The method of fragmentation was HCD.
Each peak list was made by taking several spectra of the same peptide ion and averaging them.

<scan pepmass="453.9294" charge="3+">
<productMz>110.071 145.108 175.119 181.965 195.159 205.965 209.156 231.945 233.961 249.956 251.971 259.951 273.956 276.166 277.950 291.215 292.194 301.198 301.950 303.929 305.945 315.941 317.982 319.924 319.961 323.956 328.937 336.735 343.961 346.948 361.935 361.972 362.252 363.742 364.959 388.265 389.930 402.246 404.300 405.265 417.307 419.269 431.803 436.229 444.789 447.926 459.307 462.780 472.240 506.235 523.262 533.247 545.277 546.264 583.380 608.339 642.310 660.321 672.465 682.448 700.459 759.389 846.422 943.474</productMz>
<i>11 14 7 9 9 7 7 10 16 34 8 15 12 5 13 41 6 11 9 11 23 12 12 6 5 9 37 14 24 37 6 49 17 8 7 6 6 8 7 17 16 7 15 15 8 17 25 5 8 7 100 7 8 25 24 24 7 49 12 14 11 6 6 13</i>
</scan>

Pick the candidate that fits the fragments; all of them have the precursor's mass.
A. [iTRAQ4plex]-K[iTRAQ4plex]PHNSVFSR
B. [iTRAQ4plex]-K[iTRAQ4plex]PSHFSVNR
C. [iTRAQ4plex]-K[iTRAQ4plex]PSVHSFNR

C, [iTRAQ4plex]-K[iTRAQ4plex]PSVHSFNR. The b and y ions that match come to 6 for A, 8 for B and 13 for C.

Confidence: firm
Peaks accounted for:
  523.262 y4
  660.321 y5
  583.380 b3-H2O
  447.926 p-H2O(3+)
  417.307 b1
  436.229 y3
  145.108 whole tag
  682.448 b4-H2O
  943.474 y8
  672.465 a4
  110.071 immonium H
  301.198 b3(2+)
  700.459 b4
  472.240 y8(2+)
  175.119 y1
  642.310 y5-H2O
  506.235 y4-NH3
  209.156 b1(2+)
  759.389 y6
  292.194 b3-H2O(2+)
  846.422 y7
  462.780 b6(2+)